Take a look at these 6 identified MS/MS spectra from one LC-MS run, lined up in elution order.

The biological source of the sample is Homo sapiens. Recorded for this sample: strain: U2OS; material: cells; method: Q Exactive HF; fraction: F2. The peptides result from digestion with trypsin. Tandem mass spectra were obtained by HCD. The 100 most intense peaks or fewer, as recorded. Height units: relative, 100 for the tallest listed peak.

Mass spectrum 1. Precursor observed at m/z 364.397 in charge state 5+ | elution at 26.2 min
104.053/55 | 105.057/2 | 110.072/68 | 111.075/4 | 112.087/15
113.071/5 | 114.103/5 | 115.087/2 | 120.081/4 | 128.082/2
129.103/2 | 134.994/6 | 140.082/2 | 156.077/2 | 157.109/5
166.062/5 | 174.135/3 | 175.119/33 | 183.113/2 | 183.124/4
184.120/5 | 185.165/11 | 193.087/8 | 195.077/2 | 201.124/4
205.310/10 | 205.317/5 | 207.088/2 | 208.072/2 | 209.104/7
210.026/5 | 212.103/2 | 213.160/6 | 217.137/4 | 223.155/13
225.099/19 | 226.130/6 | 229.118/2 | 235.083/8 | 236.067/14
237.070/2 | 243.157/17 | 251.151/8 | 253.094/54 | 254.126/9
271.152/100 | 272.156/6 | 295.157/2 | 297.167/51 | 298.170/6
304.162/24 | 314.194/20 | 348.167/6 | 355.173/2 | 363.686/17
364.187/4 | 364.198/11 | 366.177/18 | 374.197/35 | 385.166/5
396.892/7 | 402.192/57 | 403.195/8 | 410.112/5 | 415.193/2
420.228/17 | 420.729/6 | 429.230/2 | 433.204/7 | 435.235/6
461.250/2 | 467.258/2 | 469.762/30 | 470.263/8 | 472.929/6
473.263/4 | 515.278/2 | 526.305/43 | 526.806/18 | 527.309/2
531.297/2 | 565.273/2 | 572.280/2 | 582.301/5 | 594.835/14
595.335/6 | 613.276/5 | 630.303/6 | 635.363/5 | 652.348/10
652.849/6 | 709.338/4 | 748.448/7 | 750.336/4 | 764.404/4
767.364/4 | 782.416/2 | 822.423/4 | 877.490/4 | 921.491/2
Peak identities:
ion	m/z
y1 +R	175.119
y2 +E	304.162
y3 +E	433.204
y4^2 +R	295.157
y6^2 +LH	420.228
y7^2 +V	469.762
y8^2 +I	526.305
y9^2 +H	594.835
y9^3	396.892
y10^2 +D	652.348
y10^3	435.235
y11^3 +I	472.929
b2 +RN	271.152
b3 +M	402.192
b4 +I	515.278
b5 +D	630.303
b6 +H	767.364
b13^2	822.423
y1-18	157.109
y3-18	415.193
y4-17	572.280
y5-17	709.338
y5-17^2	355.173
y7-17	921.491
y7-17^2	461.250
b2-17	254.126
b3-17	385.166
b3-17^2	193.087
b5-17	613.276
b6-17	750.336
a2	243.157
a3	374.197
int IV-28	185.165
int ID-28	201.124
int IV	213.160
int HI-28	223.155
int DH-28	225.099
int ID	229.118
int HI	251.151
int DH	253.094
int IDH	366.177
imm. M	104.053
imm. H	110.072
imm. R-17	112.087
imm. M+i	105.057
imm. H+i	111.075
b2+i	272.156
b3+i	403.195
y6^2+i	420.729
y7^2+i	470.263
y11^3+i	473.263
y8^2+i	526.806
y8^2+2i	527.309
y9^2+i	595.335
y10^2+i	652.849
Interpretation: RNMIDHIVLHREER
Assignment confidence: 99%
Runners-up: none

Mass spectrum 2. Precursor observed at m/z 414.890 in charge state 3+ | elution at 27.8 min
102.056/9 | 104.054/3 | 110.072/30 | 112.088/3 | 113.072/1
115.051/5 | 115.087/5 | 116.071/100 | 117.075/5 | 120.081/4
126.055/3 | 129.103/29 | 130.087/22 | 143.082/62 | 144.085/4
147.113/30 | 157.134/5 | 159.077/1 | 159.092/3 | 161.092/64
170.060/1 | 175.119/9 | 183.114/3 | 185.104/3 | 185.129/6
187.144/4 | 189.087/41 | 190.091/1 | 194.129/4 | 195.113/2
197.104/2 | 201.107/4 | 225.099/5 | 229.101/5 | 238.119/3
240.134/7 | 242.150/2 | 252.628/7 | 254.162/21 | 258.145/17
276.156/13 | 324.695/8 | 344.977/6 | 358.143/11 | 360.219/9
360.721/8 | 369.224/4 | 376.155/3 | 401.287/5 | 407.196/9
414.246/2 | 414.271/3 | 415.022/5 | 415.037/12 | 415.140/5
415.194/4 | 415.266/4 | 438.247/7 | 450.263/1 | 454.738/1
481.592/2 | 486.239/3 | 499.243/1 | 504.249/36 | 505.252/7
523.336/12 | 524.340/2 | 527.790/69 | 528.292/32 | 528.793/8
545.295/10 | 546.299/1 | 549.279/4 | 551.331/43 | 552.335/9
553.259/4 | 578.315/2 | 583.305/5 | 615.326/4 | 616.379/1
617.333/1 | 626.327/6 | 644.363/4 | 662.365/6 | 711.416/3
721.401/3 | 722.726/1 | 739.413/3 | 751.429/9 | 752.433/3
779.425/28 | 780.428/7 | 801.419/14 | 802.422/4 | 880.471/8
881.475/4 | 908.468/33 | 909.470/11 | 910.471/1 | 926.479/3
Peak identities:
ion	m/z
y1 +K	147.113
y2 +E	276.156
y3 +M	407.196
y4 +P	504.249
y4^2	252.628
y5 +L	617.333
y7 +PS	801.419
y9^2 +PR	527.790
y10^2 +T	578.315
b2 +ST	189.087
b6	626.327
b7 +L	739.413
y1-18	129.103
y1-17	130.087
y4-18	486.239
b7-18	721.401
a2	161.092
a3	258.145
a7	711.416
int PME	358.143
int PRPS	438.247
int PRPSL	551.331
imm. E	102.056
imm. M	104.054
imm. R-17	112.088
b2+i	190.091
y4+i	505.252
y9^2+i	528.292
y9^2+2i	528.793
int PRPSL+i	552.335
y7+i	802.422
Interpretation: STPRPSLPMEK
Assignment confidence: 99%
Runners-up: none

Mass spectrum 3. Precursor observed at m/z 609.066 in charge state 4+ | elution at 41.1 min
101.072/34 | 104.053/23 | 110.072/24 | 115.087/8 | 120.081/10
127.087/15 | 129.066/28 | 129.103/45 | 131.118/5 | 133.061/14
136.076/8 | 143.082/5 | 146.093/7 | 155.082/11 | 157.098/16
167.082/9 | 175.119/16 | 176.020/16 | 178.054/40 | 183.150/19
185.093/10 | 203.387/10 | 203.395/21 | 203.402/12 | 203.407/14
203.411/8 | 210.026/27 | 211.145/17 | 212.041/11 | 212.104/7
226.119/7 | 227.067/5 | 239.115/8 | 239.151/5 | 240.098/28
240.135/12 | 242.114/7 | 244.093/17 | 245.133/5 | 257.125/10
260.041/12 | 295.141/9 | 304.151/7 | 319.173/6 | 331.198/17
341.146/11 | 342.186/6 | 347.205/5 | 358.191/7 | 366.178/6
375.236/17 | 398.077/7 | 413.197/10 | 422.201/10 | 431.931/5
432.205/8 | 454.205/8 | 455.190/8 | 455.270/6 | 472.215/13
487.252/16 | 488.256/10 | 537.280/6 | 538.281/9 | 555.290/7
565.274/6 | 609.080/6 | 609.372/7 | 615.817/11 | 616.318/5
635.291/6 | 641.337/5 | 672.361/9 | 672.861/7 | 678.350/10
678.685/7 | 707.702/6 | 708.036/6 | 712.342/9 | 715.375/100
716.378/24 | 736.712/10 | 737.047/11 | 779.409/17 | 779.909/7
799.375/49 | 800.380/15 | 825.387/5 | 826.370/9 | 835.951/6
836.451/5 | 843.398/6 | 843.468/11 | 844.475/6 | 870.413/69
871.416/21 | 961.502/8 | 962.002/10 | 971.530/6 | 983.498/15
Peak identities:
ion	m/z
y1 +R	175.119
y3 +LS	375.236
y6 +PQD	715.375
y6^2	358.191
y7 +K	843.468
y8 +Q	971.530
y10^2 +MQ	615.817
y11^2 +L	672.361
y13^2 +DV	779.409
y14^2 +L	835.951
y17^2 +GGH	961.502
y17^3	641.337
y19^3 +AQ	707.702
y20^3 +S	736.712
b2 +AG	129.066
b3 +P	226.119
b4-18	295.141
b5-18	366.178
a2	101.072
int GPS	242.114
int AQG	257.125
int PQD	341.146
imm. M	104.053
imm. H	110.072
y10^2+i	616.318
y11^2+i	672.861
y19^3+i	708.036
y6+i	716.378
y20^3+i	737.047
y13^2+i	779.909
y14^2+i	836.451
y7+i	844.475
y17^2+i	962.002
Interpretation: AGPSAQGGHLDVLMQQKPQDLSR
Assignment confidence: 99%
Runners-up: none

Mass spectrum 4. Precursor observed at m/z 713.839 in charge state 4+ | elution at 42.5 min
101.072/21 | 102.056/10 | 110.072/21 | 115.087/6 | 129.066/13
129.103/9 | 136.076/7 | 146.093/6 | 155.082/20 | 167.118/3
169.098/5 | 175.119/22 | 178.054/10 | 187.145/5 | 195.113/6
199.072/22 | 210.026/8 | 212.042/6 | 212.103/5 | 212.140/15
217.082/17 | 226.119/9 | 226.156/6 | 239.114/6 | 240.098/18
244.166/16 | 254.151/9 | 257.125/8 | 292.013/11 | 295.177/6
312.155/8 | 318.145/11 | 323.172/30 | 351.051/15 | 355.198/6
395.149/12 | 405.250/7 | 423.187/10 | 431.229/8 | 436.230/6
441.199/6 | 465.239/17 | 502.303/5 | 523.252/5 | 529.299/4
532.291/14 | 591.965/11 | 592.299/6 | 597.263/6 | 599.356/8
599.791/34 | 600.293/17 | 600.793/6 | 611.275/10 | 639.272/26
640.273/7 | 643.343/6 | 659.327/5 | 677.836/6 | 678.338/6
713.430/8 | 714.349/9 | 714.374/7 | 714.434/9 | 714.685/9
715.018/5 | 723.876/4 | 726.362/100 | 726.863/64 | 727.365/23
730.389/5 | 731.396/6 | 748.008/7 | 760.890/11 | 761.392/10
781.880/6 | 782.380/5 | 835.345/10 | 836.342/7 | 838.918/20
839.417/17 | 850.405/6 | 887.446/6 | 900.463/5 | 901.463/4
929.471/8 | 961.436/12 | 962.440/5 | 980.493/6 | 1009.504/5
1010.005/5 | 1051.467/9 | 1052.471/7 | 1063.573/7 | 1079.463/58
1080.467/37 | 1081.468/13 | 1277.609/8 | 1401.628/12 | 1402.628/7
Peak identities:
ion	m/z
y1 +R	175.119
y5	659.327
y7 +NR	929.471
y7^2	465.239
y10^2 +PGD	599.791
y12^2 +GV	677.836
y13^2 +P	726.362
y15^2 +PQ	838.918
y16^2 +P	887.446
y16^3	591.965
y18^2 +PF	1009.504
b3 +(-17.03)-QLS	312.155
b4 +E	441.199
b7 +PC(+57.02)H	835.345
b9 +PF	1079.463
b12 +PPQ	1401.628
y14-17^2	781.880
b4-18	423.187
a9	1051.467
int PGV	254.151
int PPQ	323.172
int PC(+57.02)H	395.149
int PGVPGD	523.252
int PC(+57.02)HPF	639.272
imm. Q	101.072
imm. E	102.056
imm. H	110.072
imm. Y	136.076
y16^3+i	592.299
y10^2+i	600.293
y10^2+2i	600.793
int PC(+57.02)HPF+i	640.273
y12^2+i	678.338
y13^2+i	726.863
y13^2+2i	727.365
y14-17^2+i	782.380
b7+i	836.342
y15^2+i	839.417
y18^2+i	1010.005
a9+i	1052.471
b9+i	1080.467
b9+2i	1081.468
b12+i	1402.628
Interpretation: (-17.03)-QLSEPC(+57.02)HPFPPQPGVPGDNRPSYHR
Assignment confidence: 99%
Runners-up: none

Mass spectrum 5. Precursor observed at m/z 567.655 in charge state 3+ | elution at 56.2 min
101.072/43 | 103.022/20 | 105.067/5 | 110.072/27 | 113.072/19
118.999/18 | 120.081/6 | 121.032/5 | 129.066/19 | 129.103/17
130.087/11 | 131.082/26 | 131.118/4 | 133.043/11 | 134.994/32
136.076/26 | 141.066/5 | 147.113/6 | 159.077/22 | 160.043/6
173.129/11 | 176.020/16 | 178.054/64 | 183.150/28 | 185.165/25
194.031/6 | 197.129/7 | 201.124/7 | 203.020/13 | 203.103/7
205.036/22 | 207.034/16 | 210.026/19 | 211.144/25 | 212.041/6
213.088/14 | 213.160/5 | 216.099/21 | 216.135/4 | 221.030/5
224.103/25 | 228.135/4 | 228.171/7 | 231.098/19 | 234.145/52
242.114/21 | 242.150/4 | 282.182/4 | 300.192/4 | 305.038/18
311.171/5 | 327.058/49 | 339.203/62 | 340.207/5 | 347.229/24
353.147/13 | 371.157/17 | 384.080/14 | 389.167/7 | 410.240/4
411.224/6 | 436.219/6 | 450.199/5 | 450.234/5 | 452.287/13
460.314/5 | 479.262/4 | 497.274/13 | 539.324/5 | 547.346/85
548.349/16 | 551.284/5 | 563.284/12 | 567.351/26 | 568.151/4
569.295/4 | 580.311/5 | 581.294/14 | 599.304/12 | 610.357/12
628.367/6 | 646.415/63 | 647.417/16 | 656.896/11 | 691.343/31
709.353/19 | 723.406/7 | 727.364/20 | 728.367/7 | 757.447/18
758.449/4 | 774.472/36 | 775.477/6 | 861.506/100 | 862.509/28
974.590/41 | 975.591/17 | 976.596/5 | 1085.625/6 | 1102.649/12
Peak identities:
ion	m/z
y1 +K	147.113
y2 +S	234.145
y3 +I	347.229
y4 +L	460.314
y5 +S	547.346
y6 +V	646.415
y7 +Q	774.472
y8 +S	861.506
y9 +I	974.590
y10 +Q	1102.649
y12^2 +PL	656.896
b2 +GT	159.077
b4 +TE	389.167
b6 +PL	599.304
b7 +Q	727.364
y1-18	129.103
y1-17	130.087
y2-18	216.135
y7-17	757.447
y10-17	1085.625
b2-18	141.066
b3-18	242.114
b4-18	371.157
b6-18	581.294
b7-18	709.353
a2	131.082
int VSL-18	282.182
int VSL	300.192
int PLQ	339.203
int PLQI	452.287
int PLQIS	539.324
imm. Q	101.072
int PLQ+i	340.207
y5+i	548.349
y6+i	647.417
b7+i	728.367
y7-17+i	758.449
y7+i	775.477
y8+i	862.509
y9+i	975.591
y9+2i	976.596
Interpretation: GTTEPLQISQVSLISK
Assignment confidence: 99%
Runners-up: none

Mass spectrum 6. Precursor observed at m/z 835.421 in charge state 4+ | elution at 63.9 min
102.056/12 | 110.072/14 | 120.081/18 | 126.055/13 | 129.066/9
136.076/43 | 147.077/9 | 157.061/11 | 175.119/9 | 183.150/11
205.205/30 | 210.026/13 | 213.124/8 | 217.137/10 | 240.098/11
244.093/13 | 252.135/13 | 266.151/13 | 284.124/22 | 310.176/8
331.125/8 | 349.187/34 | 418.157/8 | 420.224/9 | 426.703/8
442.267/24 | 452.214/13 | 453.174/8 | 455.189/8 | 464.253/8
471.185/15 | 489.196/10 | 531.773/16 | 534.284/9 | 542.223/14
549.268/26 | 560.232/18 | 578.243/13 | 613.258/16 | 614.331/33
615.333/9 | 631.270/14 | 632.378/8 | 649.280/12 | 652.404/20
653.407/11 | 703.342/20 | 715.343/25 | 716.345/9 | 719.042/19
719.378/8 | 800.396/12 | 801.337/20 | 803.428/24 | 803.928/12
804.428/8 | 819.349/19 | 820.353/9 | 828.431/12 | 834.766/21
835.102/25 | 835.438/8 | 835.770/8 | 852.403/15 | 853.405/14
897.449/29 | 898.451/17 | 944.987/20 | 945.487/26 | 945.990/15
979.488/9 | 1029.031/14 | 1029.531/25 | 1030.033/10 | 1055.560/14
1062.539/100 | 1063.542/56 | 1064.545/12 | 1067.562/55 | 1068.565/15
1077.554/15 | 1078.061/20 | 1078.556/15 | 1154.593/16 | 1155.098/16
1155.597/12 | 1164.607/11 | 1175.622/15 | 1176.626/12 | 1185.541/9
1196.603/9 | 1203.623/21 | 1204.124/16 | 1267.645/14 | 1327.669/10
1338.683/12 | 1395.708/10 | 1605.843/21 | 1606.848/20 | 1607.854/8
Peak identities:
ion	m/z
y2 +YK	310.176
y6	715.343
y7 +H	852.403
y7^2	426.703
y9 +PL	1062.539
y9^2	531.773
y10 +L	1175.622
y11 +Y	1338.683
y12 +G	1395.708
y14 +PL	1605.843
y14^2	803.428
y17^2 +PAD	944.987
y19^2 +PA	1029.031
y20^2 +P	1077.554
y22^2 +PG	1154.593
b7	578.243
b8 +A	649.280
b14	1185.541
y3-18	420.224
b2-18	157.061
b3-18	244.093
b4-18	331.125
b5-18	418.157
b6-18	489.196
b7-18	560.232
b8-18	631.270
b10-18	819.349
a2	147.077
int PPG	252.135
int PPA	266.151
int PAD	284.124
int PPPG	349.187
int PAPAD	452.214
int PPAPAD	549.268
imm. H	110.072
imm. Y	136.076
y6+i	716.345
y14^2+i	803.928
y14^2+2i	804.428
b10-18+i	820.353
y7+i	853.405
y17^2+i	945.487
y17^2+2i	945.990
y19^2+i	1029.531
y19^2+2i	1030.033
y9+i	1063.542
y9+2i	1064.545
y20^2+i	1078.061
y20^2+2i	1078.556
y22^2+i	1155.098
y22^2+2i	1155.597
y10+i	1176.626
y14+i	1606.848
y14+2i	1607.854
Interpretation: SSSSSAAASTPPPGPPAPADPLGYLPLHGGYQYK
Assignment confidence: 99%
Runners-up: none